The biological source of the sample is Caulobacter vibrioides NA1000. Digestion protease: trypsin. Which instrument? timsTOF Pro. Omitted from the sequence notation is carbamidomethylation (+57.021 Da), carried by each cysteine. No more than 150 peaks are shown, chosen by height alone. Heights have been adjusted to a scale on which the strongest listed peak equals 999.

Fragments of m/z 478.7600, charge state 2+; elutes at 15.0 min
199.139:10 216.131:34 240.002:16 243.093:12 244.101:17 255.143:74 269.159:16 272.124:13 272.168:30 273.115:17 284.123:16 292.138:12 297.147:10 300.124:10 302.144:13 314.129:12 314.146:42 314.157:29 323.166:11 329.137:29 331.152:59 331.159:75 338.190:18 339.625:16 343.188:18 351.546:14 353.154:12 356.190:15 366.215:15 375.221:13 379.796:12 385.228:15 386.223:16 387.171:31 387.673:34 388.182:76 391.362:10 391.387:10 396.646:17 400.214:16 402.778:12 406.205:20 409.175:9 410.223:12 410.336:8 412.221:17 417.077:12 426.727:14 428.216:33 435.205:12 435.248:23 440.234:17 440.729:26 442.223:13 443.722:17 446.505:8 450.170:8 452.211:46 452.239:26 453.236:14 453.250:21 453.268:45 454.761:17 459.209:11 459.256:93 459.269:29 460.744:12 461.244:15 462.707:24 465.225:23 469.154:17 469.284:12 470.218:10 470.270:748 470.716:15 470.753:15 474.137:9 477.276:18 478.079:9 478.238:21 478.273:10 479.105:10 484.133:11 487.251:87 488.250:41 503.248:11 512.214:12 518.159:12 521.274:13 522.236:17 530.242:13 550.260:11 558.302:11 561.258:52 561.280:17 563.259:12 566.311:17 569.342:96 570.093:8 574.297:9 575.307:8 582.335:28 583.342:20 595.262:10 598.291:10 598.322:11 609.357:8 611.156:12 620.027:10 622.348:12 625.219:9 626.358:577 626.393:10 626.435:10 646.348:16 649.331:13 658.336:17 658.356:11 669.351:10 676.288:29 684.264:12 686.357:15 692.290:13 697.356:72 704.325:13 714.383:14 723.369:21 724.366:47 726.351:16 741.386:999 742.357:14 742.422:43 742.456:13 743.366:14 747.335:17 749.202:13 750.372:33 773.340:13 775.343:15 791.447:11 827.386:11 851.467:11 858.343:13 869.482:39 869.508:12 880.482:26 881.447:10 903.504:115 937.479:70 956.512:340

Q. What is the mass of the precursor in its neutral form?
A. Applying (m/z − 1.00728) × 2 yields 955.505 Da.

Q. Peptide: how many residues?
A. Number of residues: 9.

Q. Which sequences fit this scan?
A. SKDGVPTPR
Chance of being right: 99%

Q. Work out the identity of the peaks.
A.
* 216.131 = b(2)
* 255.143 = y(2)-NH3
* 272.124 = int DGV
* 272.168 = y(2)
* 314.129 = b(3)-NH3
* 331.159 = b(3)
* 356.190 = y(3)-NH3
* 388.182 = b(4)
* 400.214 = int KDGV
* 426.727 = y(8)-NH3(2+)
* 435.248 = y(8)(2+)
* 453.250 = y(4)-NH3
* 459.256 = a(5)
* 470.218 = b(5)-NH3
* 470.270 = y(4)
* 487.251 = b(5)
* 569.342 = y(5)
* 626.358 = y(6)
* 723.369 = y(7)-H2O
* 724.366 = y(7)-NH3
* 741.386 = y(7)
* 851.467 = y(8)-H2O
* 869.482 = y(8)
* 956.512 = precursor

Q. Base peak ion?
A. The peak at m/z 741.386 is the ion y(7), which here means the last 7 residues (DGVPTPR), charge 1+.

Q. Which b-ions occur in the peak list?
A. b2, b3, b4 and b5.